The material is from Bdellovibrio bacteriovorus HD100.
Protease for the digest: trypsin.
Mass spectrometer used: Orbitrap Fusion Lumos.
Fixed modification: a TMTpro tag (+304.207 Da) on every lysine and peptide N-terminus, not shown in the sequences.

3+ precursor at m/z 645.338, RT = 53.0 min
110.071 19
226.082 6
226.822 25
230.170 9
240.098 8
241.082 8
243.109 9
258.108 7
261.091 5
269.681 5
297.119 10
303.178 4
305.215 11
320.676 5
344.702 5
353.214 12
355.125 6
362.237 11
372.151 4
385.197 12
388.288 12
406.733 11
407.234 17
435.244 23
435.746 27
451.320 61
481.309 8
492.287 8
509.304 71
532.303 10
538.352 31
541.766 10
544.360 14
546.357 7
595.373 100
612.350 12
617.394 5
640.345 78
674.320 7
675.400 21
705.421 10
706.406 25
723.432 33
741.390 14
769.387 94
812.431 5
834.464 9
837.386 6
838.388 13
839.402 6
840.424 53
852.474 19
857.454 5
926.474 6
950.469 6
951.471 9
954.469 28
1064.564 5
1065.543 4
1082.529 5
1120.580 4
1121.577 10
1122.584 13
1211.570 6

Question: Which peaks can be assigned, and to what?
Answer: 451.320 y1, 538.352 y2, 269.681 y2^2+, 595.373 y3, 723.432 y4, 852.474 y5, 362.237 b1, 509.304 b2, 640.345 b3, 769.387 b4, 840.424 b5, 954.469 b6, 1082.529 b7, 1211.570 b8, 705.421 y4-18, 706.406 y4-17, 353.214 y4-18^2+, 834.464 y5-18, 481.309 a2, 612.350 a3, 741.390 a4, 812.431 a5, 926.474 a6, 240.098 QE-18 internal, 243.109 NQ internal, 258.108 QE internal, 261.091 ME internal, 372.151 NQE internal, 305.215 whole tag

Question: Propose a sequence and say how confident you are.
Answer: GFMEANQEQGSK
P(correct): 0.99